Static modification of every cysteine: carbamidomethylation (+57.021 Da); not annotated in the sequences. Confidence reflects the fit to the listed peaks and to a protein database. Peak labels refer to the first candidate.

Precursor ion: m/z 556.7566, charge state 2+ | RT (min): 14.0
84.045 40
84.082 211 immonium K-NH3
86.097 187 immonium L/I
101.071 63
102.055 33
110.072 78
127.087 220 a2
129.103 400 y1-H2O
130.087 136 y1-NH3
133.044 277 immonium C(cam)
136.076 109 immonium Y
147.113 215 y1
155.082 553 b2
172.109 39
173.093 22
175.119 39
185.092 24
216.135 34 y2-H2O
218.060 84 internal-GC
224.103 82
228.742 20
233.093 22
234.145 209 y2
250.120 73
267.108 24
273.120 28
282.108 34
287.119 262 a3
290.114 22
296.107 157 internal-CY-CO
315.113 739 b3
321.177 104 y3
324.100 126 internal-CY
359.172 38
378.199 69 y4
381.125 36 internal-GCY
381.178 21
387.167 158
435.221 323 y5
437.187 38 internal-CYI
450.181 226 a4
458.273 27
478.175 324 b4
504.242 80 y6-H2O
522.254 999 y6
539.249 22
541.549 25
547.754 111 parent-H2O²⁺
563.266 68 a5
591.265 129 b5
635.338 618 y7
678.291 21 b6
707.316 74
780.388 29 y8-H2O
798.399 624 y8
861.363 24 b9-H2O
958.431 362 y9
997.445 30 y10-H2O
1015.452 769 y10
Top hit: PGCYISGGSSK
Reliability: firm
Elemental formula: C46H73N13O17S; Matched intensity: 90%; Bonds covered: 10 of 10

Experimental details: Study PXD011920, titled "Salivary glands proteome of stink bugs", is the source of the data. Salivary glands of four mature females per species dissected, sonicated in extraction buffer, centrifuged; reduced, alkylated, 2D Clean-Up Kit, in-solution trypsin digestion; nanoLC-ESI Q Exactive Plus, positive mode. Sample conditions: material: salivary glands (mature females); extract: soluble protein, trypsin digest. The digestion used trypsin. These spectra were measured on Q Exactive Plus.